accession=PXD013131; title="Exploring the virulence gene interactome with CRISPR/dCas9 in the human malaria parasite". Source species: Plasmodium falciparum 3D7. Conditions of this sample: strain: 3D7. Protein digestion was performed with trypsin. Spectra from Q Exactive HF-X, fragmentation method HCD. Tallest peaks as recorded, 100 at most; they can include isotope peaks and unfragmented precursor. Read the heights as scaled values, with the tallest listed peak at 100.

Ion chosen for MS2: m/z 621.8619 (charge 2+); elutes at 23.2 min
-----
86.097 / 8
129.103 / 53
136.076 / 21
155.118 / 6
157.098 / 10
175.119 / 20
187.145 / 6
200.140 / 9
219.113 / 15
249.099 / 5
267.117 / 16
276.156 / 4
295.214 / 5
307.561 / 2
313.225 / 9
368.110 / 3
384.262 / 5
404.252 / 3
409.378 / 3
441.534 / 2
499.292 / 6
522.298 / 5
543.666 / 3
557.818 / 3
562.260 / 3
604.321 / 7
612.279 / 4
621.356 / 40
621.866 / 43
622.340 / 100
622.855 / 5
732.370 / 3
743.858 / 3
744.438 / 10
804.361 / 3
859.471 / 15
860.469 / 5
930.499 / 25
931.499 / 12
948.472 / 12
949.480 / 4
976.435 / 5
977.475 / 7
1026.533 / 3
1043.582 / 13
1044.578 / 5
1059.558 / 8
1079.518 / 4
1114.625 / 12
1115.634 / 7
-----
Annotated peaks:
| m/z | ion |
|---|---|
| 86.097 | imm. L/I |
| 175.119 | y1 |
| 200.140 | b2 |
| 295.214 | b3-H2O |
| 313.225 | b3 |
| 384.262 | b4 |
| 499.292 | b5 |
| 522.298 | y9(2+) |
| 557.818 | y10(2+) |
| 621.866 | p(2+) |
| 744.438 | y6 |
| 859.471 | y7 |
| 860.469 | y7 iso1 |
| 930.499 | y8 |
| 931.499 | y8 iso1 |
| 1043.582 | y9 |
| 1044.578 | y9 iso1 |
| 1114.625 | y10 |
| 1115.634 | y10 iso1 |
Top candidate: KAIADQLEAKR
Confidence: 0.99
Molecular formula: C53H95N17O17
Precursor mass error: +0.1 ppm
Bond coverage: 6 of 10
Protein match: 60S ribosomal protein L19 (PF3D7_0614500, C6KSY6)
Protein positions: 152-162
Neutral mass: 1241.709 Da
Order taken from the database: Q6-K10